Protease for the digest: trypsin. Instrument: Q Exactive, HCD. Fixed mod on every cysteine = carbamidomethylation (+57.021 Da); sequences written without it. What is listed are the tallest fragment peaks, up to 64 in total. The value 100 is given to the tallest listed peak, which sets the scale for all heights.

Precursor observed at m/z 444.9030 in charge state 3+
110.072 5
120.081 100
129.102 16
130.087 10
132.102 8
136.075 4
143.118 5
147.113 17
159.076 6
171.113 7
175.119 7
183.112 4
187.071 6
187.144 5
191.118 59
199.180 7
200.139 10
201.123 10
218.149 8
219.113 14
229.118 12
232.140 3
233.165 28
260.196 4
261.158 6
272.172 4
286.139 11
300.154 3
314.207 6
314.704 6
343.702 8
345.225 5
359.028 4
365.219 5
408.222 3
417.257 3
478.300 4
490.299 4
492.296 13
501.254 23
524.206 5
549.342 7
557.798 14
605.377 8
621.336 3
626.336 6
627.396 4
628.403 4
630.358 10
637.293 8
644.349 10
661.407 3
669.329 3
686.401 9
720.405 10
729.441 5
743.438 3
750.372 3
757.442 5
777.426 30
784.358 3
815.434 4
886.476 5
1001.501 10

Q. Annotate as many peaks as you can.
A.
- 147.11: y1 +K
- 218.15: y2 +A
- 365.22: y3 +F
- 183.11: y3++
- 478.30: y4 +L
- 549.34: y5 +A
- 686.40: y6 +H
- 343.70: y6++
- 815.43: y7 +E
- 408.22: y7++
- 886.48: y8 +A
- 1001.50: y9 +D
- 501.25: y9++
- 557.80: y10++ +I
- 219.11: b2 +AF
- 784.36: b7
- 129.10: y1-H2O
- 130.09: y1-NH3
- 200.14: y2-H2O
- 201.12: y2-NH3
- 191.12: a2
- 159.08: internal DA-CO
- 187.07: internal DA
- 229.12: internal ID
- 233.17: internal FI-CO
- 261.16: internal FI
- 300.15: internal IDA
- 110.07: imm(H)
- 120.08: imm(F)

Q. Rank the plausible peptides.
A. AFIDAEHALFAK
Confidence: 99%